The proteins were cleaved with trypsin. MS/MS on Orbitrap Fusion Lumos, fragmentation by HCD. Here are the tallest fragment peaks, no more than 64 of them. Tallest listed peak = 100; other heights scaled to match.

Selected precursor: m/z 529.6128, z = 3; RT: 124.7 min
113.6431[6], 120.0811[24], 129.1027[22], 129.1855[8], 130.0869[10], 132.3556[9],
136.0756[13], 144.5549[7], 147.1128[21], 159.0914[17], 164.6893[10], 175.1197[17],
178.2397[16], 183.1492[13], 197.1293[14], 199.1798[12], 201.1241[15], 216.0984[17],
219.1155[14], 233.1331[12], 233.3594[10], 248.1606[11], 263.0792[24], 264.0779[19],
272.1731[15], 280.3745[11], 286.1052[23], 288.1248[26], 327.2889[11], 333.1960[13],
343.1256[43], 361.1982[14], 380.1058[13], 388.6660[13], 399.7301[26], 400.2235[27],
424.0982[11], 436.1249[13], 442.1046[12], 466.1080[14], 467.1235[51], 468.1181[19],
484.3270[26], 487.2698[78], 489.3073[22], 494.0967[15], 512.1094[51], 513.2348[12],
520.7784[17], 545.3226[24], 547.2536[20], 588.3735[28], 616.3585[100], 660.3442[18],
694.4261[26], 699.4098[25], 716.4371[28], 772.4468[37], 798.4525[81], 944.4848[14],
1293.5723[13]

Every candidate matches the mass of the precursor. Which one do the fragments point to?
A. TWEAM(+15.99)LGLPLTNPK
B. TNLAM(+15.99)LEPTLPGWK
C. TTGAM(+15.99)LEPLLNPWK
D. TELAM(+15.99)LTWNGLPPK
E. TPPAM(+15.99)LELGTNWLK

B

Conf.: 0.99
Annotation: 129.1027 is y1-H2O+, 130.0869 is y1-NH3+, 147.1128 is y1+, 159.0914 is imm W, 216.0984 is b2+, 333.1960 is y2+, 399.7301 is y7++, 400.2235 is b4+, 487.2698 is y4+, 547.2536 is b5+, 660.3442 is b6+, 798.4525 is y7+